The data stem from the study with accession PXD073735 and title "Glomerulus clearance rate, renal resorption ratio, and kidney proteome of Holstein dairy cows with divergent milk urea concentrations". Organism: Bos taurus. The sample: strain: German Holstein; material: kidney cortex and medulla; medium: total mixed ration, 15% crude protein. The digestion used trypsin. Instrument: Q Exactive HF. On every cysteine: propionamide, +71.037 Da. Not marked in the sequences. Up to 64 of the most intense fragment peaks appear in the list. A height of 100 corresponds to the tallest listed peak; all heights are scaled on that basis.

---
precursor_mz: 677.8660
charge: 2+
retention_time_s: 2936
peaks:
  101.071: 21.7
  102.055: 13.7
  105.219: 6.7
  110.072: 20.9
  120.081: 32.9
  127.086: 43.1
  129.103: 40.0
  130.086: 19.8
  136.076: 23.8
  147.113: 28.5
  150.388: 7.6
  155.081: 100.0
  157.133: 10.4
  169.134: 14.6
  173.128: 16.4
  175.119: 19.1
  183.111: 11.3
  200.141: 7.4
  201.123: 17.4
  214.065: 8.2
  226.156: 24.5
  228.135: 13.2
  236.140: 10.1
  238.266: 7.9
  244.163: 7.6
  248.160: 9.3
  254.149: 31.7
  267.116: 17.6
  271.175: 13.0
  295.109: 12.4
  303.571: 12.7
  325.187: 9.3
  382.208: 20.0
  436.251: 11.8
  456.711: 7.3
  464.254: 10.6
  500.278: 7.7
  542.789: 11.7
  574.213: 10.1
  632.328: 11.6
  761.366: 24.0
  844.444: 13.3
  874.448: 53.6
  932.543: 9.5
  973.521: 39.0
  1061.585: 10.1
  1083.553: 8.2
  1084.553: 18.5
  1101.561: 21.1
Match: GPVQVLEDQELK (high, 99%)
Precursor error: +2.5 ppm
Matched intensity: 59%
Bonds covered: 7 of 11
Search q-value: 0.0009
Species: Bos taurus
Observed mass: 1353.717 Da
Peak assignments: 147.113 [y1]; 632.328 [y5]; 761.366 [y6]; 874.448 [y7]; 973.521 [y8]; 155.081 [b2]; 254.149 [b3]; 382.208 [b4]; 129.103 [y1-H2O]; 130.086 [y1-NH3]; 1084.553 [y9-NH3]; 236.140 [b3-H2O]; 464.254 [b5-NH3]; 127.086 [a2]; 226.156 [a3]; 200.141 [internal-VQ-CO]; 228.135 [internal-VQ]; 325.187 [internal-PVQ]; 101.071 [imm Q]; 102.055 [imm E]